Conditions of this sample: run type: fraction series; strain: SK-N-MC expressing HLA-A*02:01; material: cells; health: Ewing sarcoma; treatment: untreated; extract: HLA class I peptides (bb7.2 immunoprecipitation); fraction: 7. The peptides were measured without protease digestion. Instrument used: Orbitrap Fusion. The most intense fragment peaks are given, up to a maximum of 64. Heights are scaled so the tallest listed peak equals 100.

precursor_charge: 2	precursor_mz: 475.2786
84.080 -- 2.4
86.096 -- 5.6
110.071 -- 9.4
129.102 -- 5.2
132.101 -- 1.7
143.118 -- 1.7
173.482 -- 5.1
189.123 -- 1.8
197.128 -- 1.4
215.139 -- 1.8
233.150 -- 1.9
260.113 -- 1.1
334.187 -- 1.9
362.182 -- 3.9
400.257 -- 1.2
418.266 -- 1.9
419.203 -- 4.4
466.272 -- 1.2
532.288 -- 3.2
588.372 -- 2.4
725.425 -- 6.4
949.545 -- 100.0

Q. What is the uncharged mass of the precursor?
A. Neutral mass: 948.543 Da; formula: (m/z − 1.00728) × 2.

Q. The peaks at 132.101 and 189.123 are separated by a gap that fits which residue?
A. The observed gap, 57.022, agrees with the residue mass of glycine (G), 57.021.

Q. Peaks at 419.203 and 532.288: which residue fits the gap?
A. The difference is 113.085, which corresponds to leucine or isoleucine (L/I), residue mass 113.084.

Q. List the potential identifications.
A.
* [-17.0265]-QLHGLKTGL, 99%

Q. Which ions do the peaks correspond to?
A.
- y1, 132.10
- y2, 189.12
- y4, 418.27
- y6, 588.37
- y7, 725.43
- b3, 362.18
- b4, 419.20
- b5, 532.29
- y4-H2O, 400.26
- a2, 197.13
- a3, 334.19
- p-H2O²⁺, 466.27
- p, 949.55
- imm K-NH3, 84.08
- imm L/I, 86.10
- imm H, 110.07